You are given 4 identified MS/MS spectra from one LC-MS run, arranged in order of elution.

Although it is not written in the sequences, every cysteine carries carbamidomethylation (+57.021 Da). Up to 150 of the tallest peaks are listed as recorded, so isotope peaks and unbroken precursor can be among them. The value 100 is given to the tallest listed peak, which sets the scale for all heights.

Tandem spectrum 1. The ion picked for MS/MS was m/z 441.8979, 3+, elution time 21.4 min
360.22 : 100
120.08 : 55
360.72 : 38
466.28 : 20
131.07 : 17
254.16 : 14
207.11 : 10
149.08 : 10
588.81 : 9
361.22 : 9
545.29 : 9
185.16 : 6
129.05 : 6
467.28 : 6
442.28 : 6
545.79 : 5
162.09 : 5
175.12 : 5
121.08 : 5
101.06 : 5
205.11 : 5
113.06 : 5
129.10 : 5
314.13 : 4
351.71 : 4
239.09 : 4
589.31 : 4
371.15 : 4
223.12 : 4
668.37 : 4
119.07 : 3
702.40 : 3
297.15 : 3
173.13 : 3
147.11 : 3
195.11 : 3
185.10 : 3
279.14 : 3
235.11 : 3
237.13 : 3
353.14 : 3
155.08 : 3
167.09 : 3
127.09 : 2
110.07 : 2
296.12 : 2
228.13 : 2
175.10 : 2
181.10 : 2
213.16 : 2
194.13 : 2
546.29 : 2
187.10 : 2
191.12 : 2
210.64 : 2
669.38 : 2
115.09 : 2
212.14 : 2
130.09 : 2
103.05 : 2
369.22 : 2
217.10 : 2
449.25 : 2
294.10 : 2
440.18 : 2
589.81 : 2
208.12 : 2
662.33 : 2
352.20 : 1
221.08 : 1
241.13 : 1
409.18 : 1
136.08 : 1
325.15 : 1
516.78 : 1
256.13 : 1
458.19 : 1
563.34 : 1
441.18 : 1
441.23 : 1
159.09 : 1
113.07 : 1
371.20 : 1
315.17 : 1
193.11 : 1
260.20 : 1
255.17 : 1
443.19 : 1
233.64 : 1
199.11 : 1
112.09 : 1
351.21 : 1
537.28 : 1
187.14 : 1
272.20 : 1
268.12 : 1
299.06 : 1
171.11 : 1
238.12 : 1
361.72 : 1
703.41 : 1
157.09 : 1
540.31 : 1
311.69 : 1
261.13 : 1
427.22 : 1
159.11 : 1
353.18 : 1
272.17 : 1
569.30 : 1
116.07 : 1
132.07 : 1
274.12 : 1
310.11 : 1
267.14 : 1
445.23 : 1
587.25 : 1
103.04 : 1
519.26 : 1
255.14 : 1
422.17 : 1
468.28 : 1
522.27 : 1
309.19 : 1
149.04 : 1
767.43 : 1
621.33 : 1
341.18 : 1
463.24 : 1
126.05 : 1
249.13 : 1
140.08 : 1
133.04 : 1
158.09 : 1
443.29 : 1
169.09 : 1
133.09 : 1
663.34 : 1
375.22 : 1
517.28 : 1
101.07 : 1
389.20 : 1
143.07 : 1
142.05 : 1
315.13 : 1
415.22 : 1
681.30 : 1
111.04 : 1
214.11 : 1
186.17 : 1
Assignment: FSGPTDPRPPPR (0.99)
Ion assignments: Imm-R-NH3 (112.09); Imm-F (120.08); Imm-F isotope (121.08); internal GP-CO (127.09); internal GP (155.08); y1-NH3 (158.09); internal PT-CO (171.11); y1 (175.12); internal PT-H2O (181.10); internal PP (195.11); internal PT (199.11); a2 (207.11); a2 isotope (208.12); b2-H2O (217.10); y4 2+ (233.64); b2 (235.11); internal GPT-H2O (238.12); y2-H2O (254.16); y2-NH3 (255.14); internal GPT (256.13); y2 (272.17); b3-H2O (274.12); internal PTD-H2O (296.12); y5 2+ (311.69); internal PTD (314.13); internal PTD isotope (315.13); y3-H2O (351.21); y6-NH3 2+ (351.71); y3-NH3 (352.20); y6 2+ (360.22); y6 2+ isotope (360.72); y6 2+ 2nd isotope (361.22); y6 2+ 3rd isotope (361.72); y3 (369.22); y4-NH3 (449.25); y4 (466.28); y4 isotope (467.28); y4 2nd isotope (468.28); y9 2+ (516.78); y9 2+ isotope (517.28); y10 2+ (545.29); y10 2+ isotope (545.79); y10 2+ 2nd isotope (546.29); b6-H2O (587.25); y11 2+ (588.81); y11 2+ isotope (589.31); y11 2+ 2nd isotope (589.81); y6-NH3 (702.40); y6-NH3 isotope (703.41)

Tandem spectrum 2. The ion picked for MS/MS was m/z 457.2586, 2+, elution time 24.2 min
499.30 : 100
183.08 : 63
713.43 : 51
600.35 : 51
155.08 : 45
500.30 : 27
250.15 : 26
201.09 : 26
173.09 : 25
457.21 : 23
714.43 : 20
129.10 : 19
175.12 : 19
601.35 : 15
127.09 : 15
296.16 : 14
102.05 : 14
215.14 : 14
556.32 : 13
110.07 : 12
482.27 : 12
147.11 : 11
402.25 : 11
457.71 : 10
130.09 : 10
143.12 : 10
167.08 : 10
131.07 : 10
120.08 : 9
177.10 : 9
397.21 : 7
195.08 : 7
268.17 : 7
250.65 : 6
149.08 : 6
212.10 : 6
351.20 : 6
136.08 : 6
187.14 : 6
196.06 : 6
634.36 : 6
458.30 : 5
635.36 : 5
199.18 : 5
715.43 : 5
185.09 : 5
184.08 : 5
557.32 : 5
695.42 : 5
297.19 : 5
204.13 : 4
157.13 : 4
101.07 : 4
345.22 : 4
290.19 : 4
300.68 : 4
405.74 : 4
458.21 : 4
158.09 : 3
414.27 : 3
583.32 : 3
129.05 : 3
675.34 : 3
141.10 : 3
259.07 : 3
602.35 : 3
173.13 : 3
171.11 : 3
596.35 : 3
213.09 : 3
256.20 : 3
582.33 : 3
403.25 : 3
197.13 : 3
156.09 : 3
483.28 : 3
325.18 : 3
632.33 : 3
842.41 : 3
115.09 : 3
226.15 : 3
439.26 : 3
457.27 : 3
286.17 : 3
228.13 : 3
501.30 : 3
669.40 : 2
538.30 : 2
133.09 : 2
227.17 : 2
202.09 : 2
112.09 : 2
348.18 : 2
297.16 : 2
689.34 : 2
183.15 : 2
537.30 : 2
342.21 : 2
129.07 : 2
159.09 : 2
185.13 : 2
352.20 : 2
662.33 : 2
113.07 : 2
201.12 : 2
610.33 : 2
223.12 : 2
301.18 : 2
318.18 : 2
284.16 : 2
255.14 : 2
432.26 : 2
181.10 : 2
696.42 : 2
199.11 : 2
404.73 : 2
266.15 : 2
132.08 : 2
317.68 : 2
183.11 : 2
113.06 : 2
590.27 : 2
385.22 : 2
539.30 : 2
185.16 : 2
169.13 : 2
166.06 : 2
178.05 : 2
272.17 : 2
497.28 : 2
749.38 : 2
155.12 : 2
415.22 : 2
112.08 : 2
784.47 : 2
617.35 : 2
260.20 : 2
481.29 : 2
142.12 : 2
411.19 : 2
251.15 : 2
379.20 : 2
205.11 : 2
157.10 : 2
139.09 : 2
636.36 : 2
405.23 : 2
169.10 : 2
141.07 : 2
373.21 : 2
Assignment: [Acetyl]-SAITPGGLR (0.99)
Ion assignments: a1 (102.05); Imm-R-NH3 (112.09); internal PG-CO (127.09); internal GL-CO (143.12); internal PG (155.08); internal PG isotope (156.09); internal AI-CO (157.13); y1-NH3 (158.09); internal GL (171.11); a2 (173.09); y1 (175.12); internal TP-H2O (181.10); b2-H2O (183.08); b2-H2O isotope (184.08); internal AI (185.13); internal IT-CO (187.14); internal IT-H2O (197.13); internal TP (199.11); b2 (201.09); b2 isotope (202.09); internal PGG (212.10); internal IT (215.14); internal GGL (228.13); y5 2+ (250.15); y5 2+ isotope (250.65); y5 2+ 2nd isotope (251.15); a3 (286.17); b3-H2O (296.16); b3-H2O isotope (297.16); y6 2+ (300.68); y6 2+ isotope (301.18); y3 (345.22); y4-NH3 (385.22); b4-H2O (397.21); y4 (402.25); y4 isotope (403.25); b4 (415.22); y5-NH3 (482.27); y5-NH3 isotope (483.28); y5 (499.30); y5 isotope (500.30); y5 2nd isotope (501.30); y6-H2O (582.33); y6-NH3 (583.32); y6 (600.35); y6 isotope (601.35); y6 2nd isotope (602.35); y7-H2O (695.42); y7-H2O isotope (696.42); y7 (713.43); y7 isotope (714.43); y7 2nd isotope (715.43); y8 (784.47)

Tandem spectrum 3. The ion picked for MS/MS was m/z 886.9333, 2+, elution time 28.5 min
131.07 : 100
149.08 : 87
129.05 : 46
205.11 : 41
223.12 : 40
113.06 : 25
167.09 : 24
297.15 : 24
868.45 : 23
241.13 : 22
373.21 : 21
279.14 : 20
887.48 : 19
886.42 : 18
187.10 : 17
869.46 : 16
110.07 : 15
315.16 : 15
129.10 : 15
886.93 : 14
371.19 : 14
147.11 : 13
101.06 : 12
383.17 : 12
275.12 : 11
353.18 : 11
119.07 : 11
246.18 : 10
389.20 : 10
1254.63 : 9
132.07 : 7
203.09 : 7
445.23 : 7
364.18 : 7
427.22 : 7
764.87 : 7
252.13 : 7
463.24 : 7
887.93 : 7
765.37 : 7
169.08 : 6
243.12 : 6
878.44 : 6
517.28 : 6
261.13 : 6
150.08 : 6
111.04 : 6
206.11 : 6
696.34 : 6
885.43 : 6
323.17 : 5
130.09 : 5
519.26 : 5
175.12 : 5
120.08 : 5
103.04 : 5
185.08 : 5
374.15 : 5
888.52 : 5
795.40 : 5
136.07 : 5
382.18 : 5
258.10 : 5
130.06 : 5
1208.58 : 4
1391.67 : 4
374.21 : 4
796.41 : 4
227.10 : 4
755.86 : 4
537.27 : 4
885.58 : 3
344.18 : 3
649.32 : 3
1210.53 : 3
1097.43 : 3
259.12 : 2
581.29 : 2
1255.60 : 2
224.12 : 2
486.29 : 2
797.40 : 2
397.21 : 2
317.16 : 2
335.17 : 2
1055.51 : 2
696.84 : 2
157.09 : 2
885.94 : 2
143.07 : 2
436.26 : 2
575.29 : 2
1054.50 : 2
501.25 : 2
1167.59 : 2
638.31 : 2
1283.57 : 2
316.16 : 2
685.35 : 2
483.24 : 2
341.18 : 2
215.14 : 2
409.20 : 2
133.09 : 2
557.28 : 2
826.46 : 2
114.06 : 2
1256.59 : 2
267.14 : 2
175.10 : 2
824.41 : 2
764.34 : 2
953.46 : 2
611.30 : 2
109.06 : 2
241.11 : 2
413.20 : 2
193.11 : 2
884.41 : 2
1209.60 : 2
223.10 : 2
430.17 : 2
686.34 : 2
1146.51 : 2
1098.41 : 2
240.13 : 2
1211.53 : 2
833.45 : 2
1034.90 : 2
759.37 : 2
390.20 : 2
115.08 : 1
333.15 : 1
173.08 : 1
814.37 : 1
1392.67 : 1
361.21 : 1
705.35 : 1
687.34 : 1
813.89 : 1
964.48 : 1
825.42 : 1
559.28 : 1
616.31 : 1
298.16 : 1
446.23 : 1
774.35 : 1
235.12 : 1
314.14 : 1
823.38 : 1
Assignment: FPHHSITESVNYDVK (0.90)
Ion assignments: Imm-H (110.07); Imm-F (120.08); y1-H2O (129.10); y1-NH3 (130.09); Imm-Y (136.07); y1 (147.11); y2 (246.18); y3-NH3 (344.18); y3 (361.21); b3-H2O (364.18); b3 (382.18); b4 (519.26); b10-H2O 2+ (559.28); y10-H2O 2+ (575.29); y5 (638.31); y12 2+ (696.34); y12 2+ isotope (696.84); y13-H2O 2+ (755.86); b13 2+ (764.34); y13 2+ (764.87); y13 2+ isotope (765.37); b14 2+ (813.89); y7 (824.41); parent 2+ (886.93); y8 (953.46); y9 (1054.50); y9 isotope (1055.51); y10 (1167.59); y11 (1254.63); y12 (1391.67); y12 isotope (1392.67)

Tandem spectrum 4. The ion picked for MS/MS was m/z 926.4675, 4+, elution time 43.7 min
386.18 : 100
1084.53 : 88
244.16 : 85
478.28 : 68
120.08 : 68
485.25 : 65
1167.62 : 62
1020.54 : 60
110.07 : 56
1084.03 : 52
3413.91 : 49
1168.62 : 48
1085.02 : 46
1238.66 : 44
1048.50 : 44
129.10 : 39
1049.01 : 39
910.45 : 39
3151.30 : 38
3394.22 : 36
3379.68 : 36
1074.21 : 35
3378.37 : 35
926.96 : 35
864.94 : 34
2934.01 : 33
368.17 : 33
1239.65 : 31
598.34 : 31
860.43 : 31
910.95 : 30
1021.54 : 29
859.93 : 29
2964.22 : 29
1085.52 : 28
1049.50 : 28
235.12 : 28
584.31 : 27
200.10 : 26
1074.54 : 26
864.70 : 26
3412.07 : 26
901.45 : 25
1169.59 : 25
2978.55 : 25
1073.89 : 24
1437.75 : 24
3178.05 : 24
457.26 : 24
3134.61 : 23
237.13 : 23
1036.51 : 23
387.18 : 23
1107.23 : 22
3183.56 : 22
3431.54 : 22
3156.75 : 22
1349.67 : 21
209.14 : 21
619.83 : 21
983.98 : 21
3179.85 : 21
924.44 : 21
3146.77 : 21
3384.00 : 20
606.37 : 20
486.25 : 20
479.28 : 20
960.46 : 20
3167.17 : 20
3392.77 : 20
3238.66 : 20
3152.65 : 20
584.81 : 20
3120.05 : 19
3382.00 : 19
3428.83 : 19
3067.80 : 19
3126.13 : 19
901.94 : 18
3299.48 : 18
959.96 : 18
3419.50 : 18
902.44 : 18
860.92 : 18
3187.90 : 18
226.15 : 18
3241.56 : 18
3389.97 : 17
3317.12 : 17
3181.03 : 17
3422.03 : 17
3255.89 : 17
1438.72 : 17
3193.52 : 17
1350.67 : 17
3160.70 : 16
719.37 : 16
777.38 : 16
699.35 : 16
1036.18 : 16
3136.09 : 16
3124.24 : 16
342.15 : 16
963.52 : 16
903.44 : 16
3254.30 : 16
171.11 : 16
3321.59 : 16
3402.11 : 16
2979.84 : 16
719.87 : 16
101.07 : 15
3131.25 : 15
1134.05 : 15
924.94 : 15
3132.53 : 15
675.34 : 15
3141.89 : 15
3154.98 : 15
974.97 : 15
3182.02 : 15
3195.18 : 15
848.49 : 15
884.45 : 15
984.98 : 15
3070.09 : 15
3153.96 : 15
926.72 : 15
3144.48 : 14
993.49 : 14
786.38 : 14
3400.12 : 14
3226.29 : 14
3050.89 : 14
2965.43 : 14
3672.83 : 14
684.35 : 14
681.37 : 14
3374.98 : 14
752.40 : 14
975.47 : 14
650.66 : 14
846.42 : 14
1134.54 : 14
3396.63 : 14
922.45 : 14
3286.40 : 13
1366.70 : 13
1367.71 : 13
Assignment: FTHVLTAGGIGPTHDDVTFEAVAQAFGDELKPHPK (0.99)
Ion assignments: Imm-Q (101.07); Imm-H (110.07); Imm-F (120.08); y1-H2O (129.10); internal GI (171.11); internal AQ (200.10); internal HV-CO (209.14); y2-H2O (226.15); internal PH (235.12); internal HV (237.13); y2 (244.16); b3-H2O (368.17); b3 (386.18); b3 isotope (387.18); a4 (457.26); y4 (478.28); y4 isotope (479.28); b4 (485.25); internal DELK (486.25); y10 2+ (584.31); y10 2+ isotope (584.81); b5 (598.34); y5 (606.37); y11 2+ (619.83); y12-NH3 2+ (675.34); b6-H2O (681.37); b20 3+ (699.35); y13 2+ (719.37); y13 2+ isotope (719.87); b7-H2O (752.40); y7 (848.49); b17 2+ (859.93); b17 2+ isotope (860.43); b17 2+ 2nd isotope (860.92); b9 (884.45); b18-H2O 2+ (901.45); b18 2+ (910.45); b18 2+ isotope (910.95); y8 (963.52); b19-H2O 2+ (974.97); b19-H2O 2+ isotope (975.47); b19 2+ (983.98); y9 (1020.54); y9 isotope (1021.54); b20 2+ (1048.50); b20 2+ isotope (1049.01); b20 2+ 2nd isotope (1049.50); b21 2+ (1084.03); b21 2+ isotope (1084.53); y10 (1167.62); y10 isotope (1168.62); y11 (1238.66); y12-NH3 (1349.67); y12-NH3 isotope (1350.67); y12 (1366.70); y12 isotope (1367.71); y13 (1437.75); y27 2+ (1438.72)

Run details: The specimen is from Homo sapiens. Sample conditions: run type: fraction series; strain: MHCC97H; material: cells; health: hepatocellular carcinoma; method: Q Exactive, data-dependent LC-MS/MS. Method used for fragmentation: HCD.